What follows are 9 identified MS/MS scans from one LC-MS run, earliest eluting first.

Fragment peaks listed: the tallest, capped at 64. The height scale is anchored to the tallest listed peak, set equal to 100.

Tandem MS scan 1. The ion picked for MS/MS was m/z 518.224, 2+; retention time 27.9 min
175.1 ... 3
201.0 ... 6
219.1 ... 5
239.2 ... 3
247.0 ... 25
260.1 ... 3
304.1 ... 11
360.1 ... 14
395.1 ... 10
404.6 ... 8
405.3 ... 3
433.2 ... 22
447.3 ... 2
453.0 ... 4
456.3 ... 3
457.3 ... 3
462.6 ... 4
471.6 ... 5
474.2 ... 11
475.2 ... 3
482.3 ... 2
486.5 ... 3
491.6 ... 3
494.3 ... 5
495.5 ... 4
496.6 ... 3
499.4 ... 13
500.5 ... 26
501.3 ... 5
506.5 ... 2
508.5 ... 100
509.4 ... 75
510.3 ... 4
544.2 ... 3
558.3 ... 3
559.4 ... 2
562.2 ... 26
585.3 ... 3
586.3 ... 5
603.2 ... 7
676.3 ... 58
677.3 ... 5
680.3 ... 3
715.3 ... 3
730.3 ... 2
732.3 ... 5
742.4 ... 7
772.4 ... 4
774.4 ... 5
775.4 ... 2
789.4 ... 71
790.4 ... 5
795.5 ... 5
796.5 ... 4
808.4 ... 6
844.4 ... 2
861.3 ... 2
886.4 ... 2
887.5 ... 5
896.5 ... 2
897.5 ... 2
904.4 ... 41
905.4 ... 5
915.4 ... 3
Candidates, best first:
1. MDLNEEER (99%)
PTMs: none | Matched intensity: 51% | Bonds covered: 7 of 7 | Precursor neutral mass: 1034.433 Da
Interpreted peaks: 789.4 y6, 676.3 y5, 904.4 y7, 562.2 y4, 247.0 b2, 433.2 y3, 360.1 b3, 304.1 y2, 474.2 b4, 395.1 y6++, 603.2 b5, 677.3 y5 isotope, 905.4 y7 isotope, 219.1 a2, 732.3 b6, 790.4 y6 isotope, 586.3 b5-NH3, 772.4 y6-NH3, 175.1 y1, 475.2 b4 isotope, 456.3 b4-H2O, 715.3 b6-NH3, 544.2 y4-H2O, 585.3 b5-H2O, 861.3 b7, 886.4 y7-H2O

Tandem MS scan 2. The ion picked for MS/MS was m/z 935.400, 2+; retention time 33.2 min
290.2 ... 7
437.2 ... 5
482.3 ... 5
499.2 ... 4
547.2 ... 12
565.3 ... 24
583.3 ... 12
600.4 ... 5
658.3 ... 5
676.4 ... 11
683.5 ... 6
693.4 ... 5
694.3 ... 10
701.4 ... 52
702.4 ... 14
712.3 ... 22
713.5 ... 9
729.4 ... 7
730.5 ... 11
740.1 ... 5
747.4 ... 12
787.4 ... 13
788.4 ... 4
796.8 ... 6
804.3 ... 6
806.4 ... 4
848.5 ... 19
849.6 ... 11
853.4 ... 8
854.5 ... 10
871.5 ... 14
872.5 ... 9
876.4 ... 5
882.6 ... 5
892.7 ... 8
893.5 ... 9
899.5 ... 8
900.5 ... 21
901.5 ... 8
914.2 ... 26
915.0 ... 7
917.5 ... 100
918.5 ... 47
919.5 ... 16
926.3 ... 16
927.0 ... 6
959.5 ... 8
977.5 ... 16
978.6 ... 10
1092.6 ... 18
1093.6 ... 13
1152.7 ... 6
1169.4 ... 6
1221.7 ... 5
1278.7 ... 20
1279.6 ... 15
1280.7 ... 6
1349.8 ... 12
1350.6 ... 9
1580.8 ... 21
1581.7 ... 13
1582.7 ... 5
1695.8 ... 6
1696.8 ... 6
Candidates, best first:
1. GGYNEAGEDEFPAKDDR (99%)
PTMs: none | Matched intensity: 38% | Bonds covered: 11 of 16 | Precursor neutral mass: 1868.785 Da
Interpreted peaks: 701.4 y6, 1580.8 b15, 1278.7 y11, 848.5 y7, 1092.6 y9, 977.5 y8, 1279.6 y11 isotope, 702.4 y6 isotope, 1093.6 y9 isotope, 1581.7 b15 isotope, 1349.8 y12, 849.6 y7 isotope, 978.6 y8 isotope, 1350.6 y12 isotope, 893.5 b9, 959.5 y8-H2O, 290.2 y2, 1169.4 b11, 1695.8 b16, 796.8 y14++, 1696.8 b16 isotope, 683.5 y6-H2O, 876.4 b9-NH3, 740.1 y13++, 1221.7 y10

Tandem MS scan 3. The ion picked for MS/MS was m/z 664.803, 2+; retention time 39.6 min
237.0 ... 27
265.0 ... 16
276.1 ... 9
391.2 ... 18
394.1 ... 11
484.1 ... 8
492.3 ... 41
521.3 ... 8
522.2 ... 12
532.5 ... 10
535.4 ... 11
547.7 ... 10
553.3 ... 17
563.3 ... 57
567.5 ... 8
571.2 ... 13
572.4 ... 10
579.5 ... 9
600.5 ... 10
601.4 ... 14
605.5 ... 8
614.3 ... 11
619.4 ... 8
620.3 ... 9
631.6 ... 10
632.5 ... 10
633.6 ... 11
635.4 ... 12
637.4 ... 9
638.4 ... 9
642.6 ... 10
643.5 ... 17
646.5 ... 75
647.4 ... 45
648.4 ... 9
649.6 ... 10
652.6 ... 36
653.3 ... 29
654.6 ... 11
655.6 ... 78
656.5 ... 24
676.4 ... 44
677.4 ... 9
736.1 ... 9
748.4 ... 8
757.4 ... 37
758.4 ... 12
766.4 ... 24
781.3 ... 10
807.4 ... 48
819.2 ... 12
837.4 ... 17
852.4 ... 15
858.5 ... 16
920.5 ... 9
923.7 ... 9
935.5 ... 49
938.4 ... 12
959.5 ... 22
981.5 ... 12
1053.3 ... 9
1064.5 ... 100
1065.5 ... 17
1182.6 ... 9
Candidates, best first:
1. TYEQMLATDEK (99%)
PTMs: none | Matched intensity: 52% | Bonds covered: 10 of 10 | Precursor neutral mass: 1327.591 Da
Interpreted peaks: 1064.5 y9, 655.6 prec-H2O++, 563.3 y5, 935.5 y8, 807.4 y7, 676.4 y6, 492.3 y4, 653.3 b5, 237.0 a2, 766.4 b6, 391.2 y3, 1065.5 y9 isotope, 837.4 b7, 265.0 b2, 938.4 b8, 522.2 b4, 394.1 b3, 614.3 y10++, 1053.3 b9, 677.4 y6 isotope, 276.1 y2, 1182.6 b10, 748.4 b6-H2O

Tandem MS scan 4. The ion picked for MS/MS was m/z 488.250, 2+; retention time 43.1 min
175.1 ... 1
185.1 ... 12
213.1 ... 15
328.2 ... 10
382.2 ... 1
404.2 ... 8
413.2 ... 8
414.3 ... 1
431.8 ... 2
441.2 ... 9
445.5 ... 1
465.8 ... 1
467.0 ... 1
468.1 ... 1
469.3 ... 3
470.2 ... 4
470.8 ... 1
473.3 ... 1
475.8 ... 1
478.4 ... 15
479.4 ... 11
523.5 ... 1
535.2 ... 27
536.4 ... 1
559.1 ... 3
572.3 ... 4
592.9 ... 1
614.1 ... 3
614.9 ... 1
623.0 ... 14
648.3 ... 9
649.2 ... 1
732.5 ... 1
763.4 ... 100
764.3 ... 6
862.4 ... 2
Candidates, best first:
1. LVDIMNDR (99%)
PTMs: none | Matched intensity: 76% | Bonds covered: 6 of 7 | Precursor neutral mass: 974.485 Da
Interpreted peaks: 763.4 y6, 535.2 y4, 213.1 b2, 185.1 a2, 328.2 b3, 648.3 y5, 441.2 b4, 404.2 y3, 413.2 a4, 764.3 y6 isotope, 572.3 b5, 862.4 y7, 431.8 y7++, 649.2 y5 isotope, 175.1 y1, 536.4 y4 isotope

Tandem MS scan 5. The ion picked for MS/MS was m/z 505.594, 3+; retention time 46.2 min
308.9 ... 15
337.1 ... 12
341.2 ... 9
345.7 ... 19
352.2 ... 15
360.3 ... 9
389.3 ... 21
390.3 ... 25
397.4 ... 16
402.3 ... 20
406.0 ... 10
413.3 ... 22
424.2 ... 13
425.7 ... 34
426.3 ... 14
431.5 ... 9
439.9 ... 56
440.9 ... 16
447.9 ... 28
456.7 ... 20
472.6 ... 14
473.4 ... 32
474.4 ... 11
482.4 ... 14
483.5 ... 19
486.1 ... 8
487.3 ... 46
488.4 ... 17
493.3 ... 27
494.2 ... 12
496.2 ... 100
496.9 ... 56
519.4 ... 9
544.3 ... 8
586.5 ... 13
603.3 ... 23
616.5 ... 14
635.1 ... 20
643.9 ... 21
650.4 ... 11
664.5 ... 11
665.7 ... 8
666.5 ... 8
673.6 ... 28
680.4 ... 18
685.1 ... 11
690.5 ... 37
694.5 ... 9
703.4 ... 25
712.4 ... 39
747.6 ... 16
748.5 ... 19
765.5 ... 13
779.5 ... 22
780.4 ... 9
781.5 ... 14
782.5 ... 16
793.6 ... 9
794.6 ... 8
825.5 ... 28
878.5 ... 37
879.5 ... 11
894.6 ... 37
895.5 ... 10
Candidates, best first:
1. LDADTPVISVDNKQ (90%)
PTMs: none | Matched intensity: 17% | Bonds covered: 6 of 13 | Precursor neutral mass: 1513.760 Da
Interpreted peaks: 712.4 b7, 690.5 y6, 825.5 b8, 603.3 y5, 413.3 b8++, 389.3 y3, 643.9 y12++, 402.3 y7++, 685.1 b13++

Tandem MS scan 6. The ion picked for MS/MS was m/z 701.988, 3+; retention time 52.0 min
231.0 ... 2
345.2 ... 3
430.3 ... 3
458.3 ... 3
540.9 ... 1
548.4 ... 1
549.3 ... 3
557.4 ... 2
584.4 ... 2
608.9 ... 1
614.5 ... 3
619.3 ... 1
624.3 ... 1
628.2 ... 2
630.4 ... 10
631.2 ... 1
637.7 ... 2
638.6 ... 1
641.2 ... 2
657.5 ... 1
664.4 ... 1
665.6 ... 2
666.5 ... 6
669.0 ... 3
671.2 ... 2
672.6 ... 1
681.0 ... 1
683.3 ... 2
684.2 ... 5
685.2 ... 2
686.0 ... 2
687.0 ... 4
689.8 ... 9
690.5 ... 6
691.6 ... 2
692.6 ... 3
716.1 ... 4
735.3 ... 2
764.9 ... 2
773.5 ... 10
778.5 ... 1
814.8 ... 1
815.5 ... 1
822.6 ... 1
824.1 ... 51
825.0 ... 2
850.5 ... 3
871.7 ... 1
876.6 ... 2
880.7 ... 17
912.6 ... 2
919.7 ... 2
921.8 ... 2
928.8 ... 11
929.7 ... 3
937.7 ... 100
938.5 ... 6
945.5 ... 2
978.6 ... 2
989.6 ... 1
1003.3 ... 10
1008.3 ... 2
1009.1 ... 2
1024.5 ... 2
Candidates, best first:
1. VMNITDVGHLSSDADTGEDK (99%)
PTMs: none | Matched intensity: 66% | Bonds covered: 11 of 19 | Precursor neutral mass: 2102.942 Da
Interpreted peaks: 937.7 y18++, 824.1 y16++, 880.7 y17++, 928.8 y18-H2O++ or y18-NH3++, 1003.3 y19++, 773.5 y15++ or b7, 666.5 y13++, 716.1 y14++, 850.5 y8, 345.2 b3, 458.3 b4, 549.3 y5, 735.3 y7, 584.4 b11++, 1024.5 y10

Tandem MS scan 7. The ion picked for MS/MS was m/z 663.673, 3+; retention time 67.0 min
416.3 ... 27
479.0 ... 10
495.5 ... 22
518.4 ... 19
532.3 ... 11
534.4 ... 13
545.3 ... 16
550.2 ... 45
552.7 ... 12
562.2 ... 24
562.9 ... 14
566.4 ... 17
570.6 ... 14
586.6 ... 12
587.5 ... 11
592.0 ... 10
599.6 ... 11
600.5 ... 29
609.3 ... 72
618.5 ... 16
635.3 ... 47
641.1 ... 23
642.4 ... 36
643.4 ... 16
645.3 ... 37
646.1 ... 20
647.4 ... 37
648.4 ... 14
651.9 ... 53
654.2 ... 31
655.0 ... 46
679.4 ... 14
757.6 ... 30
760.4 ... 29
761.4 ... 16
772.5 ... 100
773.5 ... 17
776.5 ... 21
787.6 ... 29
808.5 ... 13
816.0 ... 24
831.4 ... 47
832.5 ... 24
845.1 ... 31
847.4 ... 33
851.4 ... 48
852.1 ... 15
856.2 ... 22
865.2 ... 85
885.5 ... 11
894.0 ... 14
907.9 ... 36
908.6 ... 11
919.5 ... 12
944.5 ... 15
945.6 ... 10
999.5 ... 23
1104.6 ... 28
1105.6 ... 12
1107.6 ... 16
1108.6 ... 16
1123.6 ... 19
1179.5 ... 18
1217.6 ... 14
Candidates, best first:
1. MATGTSGAELANIINEGALR (90%)
PTMs: none | Matched intensity: 32% | Bonds covered: 10 of 19 | Precursor neutral mass: 1987.997 Da
Interpreted peaks: 772.5 y7, 609.3 b13++, 851.4 b18++, 907.9 b19++, 600.5 b13-H2O++, 787.6 b16++, 1104.6 b12, 416.3 y4, 816.0 b17++, 999.5 y9, 773.5 y7 isotope, 545.3 y5, 1217.6 b13, 894.0 y18++, 1105.6 b12 isotope, 552.7 b12++, 919.5 b10, 885.5 y8

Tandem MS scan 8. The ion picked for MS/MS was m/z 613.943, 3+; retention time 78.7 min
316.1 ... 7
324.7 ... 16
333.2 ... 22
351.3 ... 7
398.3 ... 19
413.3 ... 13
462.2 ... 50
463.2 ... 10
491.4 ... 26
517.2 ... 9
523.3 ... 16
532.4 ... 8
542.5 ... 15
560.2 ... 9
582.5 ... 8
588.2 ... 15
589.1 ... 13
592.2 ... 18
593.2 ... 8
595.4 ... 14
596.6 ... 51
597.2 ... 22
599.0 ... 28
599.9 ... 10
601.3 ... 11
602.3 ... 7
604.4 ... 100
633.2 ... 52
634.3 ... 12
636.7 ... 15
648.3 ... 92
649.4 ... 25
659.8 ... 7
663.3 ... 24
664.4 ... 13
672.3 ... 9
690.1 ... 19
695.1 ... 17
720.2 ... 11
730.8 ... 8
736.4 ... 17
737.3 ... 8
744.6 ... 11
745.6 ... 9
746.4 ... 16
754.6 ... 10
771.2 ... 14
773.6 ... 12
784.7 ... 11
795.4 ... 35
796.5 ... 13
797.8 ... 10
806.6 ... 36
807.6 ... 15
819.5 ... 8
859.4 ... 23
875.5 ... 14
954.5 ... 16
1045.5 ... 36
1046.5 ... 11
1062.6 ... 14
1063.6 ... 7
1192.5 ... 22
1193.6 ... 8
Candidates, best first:
1. LWDSMPEWFWESAR (99%)
PTMs: none | Matched intensity: 55% | Bonds covered: 7 of 13 | Precursor neutral mass: 1838.807 Da
Interpreted peaks: 604.4 y9++, 648.3 y5, 633.2 b5, 596.6 b9++, 462.2 y4, 1045.5 b8, 795.4 y6, 491.4 y7++, 649.4 y5 isotope, 859.4 b7, 333.2 y3, 1192.5 b9, 690.1 b10++, 523.3 b8++, 324.7 y5++, 796.5 y6 isotope, 634.3 b5 isotope, 1046.5 b8 isotope, 463.2 y4 isotope, 797.8 b12++, 754.6 b11++, 1193.6 b9 isotope, 316.1 y3-NH3

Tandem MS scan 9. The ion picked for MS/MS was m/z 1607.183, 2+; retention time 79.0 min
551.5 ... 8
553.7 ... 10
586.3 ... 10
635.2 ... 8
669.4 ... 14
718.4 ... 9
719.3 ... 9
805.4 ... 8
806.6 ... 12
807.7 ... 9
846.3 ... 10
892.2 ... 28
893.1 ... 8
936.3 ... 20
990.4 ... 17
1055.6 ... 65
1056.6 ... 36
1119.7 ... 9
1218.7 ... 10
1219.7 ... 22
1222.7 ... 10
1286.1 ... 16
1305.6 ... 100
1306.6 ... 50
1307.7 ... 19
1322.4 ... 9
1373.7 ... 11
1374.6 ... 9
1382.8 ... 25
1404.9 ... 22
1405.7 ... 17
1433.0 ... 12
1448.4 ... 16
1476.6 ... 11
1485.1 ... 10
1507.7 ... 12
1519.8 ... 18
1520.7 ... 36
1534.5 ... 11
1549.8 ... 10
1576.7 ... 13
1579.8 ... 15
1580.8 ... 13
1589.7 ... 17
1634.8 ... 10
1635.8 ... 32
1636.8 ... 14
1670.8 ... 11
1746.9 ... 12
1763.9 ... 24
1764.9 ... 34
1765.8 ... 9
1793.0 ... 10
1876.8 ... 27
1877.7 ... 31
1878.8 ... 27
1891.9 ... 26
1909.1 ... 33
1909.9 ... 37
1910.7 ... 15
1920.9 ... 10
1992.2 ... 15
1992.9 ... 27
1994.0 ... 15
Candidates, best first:
1. VYGMYGYEATSDLEDDVSYYSSYFNFK (90%)
PTMs: none | Matched intensity: 44% | Bonds covered: 11 of 26 | Precursor neutral mass: 3212.351 Da
Interpreted peaks: 1305.6 y10, 1055.6 y8, 1306.6 y10 isotope, 1056.6 y8 isotope, 1909.1 b17, 1877.7 y15 isotope, 1876.8 y15, 1763.9 y14, 1404.9 y11, 1519.8 y12, 1405.7 y11 isotope, 1579.8 b14, 1580.8 b14 isotope, 806.6 a7, 1746.9 y14-NH3, 1218.7 y9, 1222.7 b11, 586.3 a5, 1634.8 y13, 718.4 y5, 805.4 y6

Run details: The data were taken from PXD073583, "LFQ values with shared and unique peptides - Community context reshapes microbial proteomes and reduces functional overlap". Cell pellets sonicated, proteins separated by SDS-PAGE with in-gel digestion, or S-Trap plus basic pH reversed-phase fractionation for pairwise pellets; supernatants enriched with StrataClean beads then gel. C18 nanoLC, CID data-dependent MS/MS on LTQ Orbitrap, Velos Pro or Elite. Conditions of this sample: medium: YCFA medium. The digest was prepared with trypsin. How were the ions fragmented? By CID. Expect fragment mass errors of up to 0.5 m/z.